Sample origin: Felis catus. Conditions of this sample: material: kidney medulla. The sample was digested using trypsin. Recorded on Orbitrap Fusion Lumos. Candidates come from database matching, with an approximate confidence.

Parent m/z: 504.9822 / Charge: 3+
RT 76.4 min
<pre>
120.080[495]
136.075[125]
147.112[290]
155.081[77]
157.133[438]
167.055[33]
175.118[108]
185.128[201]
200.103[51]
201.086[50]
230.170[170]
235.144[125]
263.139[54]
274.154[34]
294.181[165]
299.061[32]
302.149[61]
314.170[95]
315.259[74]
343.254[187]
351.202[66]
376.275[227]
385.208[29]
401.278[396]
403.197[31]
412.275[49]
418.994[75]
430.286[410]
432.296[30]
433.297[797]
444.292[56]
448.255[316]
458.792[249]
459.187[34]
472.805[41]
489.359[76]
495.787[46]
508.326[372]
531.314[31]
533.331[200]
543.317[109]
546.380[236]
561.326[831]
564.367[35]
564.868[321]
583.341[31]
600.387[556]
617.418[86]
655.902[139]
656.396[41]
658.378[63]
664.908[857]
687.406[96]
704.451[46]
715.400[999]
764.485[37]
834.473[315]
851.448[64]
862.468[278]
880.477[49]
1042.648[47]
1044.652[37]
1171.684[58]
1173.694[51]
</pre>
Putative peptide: ALEALVDK[TMT6plex]GLVR
Conf.: near certain, 99%
Modified residues: a TMT 6/10/11-plex tag on K8 | Chemical formula: C65[13C]4H122N17[15N]O19 | Theoretical neutral mass: 1511.9238 Da | Precursor mass error: +0.6 ppm | Share of listed intensity explained: 34% | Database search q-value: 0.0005 | Residues whose order the peaks leave open: A1-L2, G9-V11
Assignments:
ion	m/z
y1	175.12
y4	444.29
y5(2+)	401.28
y6(2+)	458.79
y7(2+)	508.33
y8(2+)	564.87
y9(2+)	600.39
y10(2+)	664.91
b2	185.13
b3	314.17
b4	385.21
y10-H2O(2+)	655.90
y10-NH3(2+)	656.40
a2	157.13
whole tag	230.17